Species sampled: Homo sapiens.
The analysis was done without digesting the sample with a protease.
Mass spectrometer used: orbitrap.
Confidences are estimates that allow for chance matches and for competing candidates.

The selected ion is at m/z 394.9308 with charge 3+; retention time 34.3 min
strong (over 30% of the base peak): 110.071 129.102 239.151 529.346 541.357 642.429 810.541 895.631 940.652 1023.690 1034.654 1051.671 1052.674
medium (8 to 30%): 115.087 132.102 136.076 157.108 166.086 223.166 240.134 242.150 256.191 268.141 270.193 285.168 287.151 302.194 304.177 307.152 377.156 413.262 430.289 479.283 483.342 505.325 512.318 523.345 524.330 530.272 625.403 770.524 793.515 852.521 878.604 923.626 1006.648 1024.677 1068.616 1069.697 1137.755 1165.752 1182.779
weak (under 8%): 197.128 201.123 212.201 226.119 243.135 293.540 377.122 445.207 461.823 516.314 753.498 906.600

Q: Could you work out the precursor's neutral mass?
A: Neutral mass = 3 × (m/z − 1.00728) = 1181.771 Da.

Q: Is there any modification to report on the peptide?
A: No, none to report.

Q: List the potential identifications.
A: RQKKIRIQL - secure, 99%

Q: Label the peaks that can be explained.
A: y1 (132.102), y2-H2O (242.150), y2-NH3 (243.135), b2-NH3 (268.141), b2 (285.168), b3 (413.262), y8-NH3++ (505.325), y4-NH3 (512.318), b4-H2O (523.345), b4-NH3 (524.330), y4 (529.346), b4 (541.357), y5-NH3 (625.403), y5 (642.429), y6-NH3 (753.498), y6 (770.524), b6-NH3 (793.515), b6 (810.541), a7 (895.631), b7-NH3 (906.600), b7 (923.626), b8-NH3 (1034.654), p (1182.779)

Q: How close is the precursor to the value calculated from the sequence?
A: The calculated m/z equals 394.9313; accordingly, the error equals -1.3 ppm.

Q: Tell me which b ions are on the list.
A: b2, b3, b4, b6 and b7.

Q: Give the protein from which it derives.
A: X antigen family member 1 (XAGE1A, Q9HD64), residues 21 to 29.

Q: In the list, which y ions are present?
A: y1, y4, y5 and y6.